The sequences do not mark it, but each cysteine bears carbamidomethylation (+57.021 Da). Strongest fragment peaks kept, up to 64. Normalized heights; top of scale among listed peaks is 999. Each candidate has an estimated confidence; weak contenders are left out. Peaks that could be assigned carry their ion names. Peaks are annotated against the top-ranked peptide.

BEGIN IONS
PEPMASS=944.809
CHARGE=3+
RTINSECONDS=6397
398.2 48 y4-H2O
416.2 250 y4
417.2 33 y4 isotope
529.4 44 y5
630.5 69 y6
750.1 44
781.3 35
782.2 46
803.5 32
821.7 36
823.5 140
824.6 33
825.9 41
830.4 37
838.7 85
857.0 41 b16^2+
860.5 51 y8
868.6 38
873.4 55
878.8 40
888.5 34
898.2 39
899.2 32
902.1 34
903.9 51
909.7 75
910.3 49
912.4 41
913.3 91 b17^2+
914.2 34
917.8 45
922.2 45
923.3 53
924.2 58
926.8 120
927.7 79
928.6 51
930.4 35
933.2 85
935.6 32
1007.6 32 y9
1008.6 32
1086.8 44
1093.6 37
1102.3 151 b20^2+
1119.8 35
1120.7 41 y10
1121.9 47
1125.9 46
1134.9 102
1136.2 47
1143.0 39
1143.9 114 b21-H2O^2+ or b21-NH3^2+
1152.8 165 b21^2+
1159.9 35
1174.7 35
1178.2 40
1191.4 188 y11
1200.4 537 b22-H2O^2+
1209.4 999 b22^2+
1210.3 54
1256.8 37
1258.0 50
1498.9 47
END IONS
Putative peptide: EIANQVLDTKAETVEALM[Oxidation]ETTLPN[Deamidated]GK
ID confidence: moderate, 65%
Precursor neutral mass: 2831.405 Da

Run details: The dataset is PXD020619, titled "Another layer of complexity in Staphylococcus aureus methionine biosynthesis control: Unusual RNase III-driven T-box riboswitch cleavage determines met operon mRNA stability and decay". The sample material stems from Staphylococcus aureus subsp. aureus str. Newman. Sample conditions: strain: Newman; material: cells; medium: chemically defined medium without methionine; treatment: methionine addition after methionine deprivation; dose: 10 mM methionine; time: 60 min after methionine addition; method: Orbitrap Elite, label-free. The digesting enzyme was trypsin. Frag. method: CID. Fragments were measured at unit resolution, so match them within 0.5 m/z.